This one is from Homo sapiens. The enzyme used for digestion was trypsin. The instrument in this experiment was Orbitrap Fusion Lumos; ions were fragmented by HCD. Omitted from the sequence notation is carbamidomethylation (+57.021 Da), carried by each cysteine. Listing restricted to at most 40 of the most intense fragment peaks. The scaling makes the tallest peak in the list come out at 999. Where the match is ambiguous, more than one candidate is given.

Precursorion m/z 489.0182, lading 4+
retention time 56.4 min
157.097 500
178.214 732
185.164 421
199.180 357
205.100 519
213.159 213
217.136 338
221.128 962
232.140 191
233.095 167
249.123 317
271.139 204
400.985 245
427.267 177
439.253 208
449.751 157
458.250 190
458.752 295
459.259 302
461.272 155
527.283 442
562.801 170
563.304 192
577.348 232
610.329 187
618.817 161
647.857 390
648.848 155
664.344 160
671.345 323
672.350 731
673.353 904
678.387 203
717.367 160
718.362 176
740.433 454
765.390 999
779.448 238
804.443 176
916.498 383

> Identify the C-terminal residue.
Residue: arginine (R).

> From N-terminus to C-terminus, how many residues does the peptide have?
17 residues.

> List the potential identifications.
TMLAK(gg)AVAHHTTAAFIR, 99%

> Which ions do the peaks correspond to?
[(577.348, "y5"), (678.387, "y6"), (779.448, "y7"), (916.498, "y8"), (458.752, "y8++"), (527.283, "y9++"), (562.801, "y10++"), (647.857, "y12++"), (804.443, "y14++"), (233.095, "b2"), (449.751, "y8-H2O++"), (205.100, "a2"), (427.267, "internal-LAK(gg)"), (563.304, "y10++ iso1")]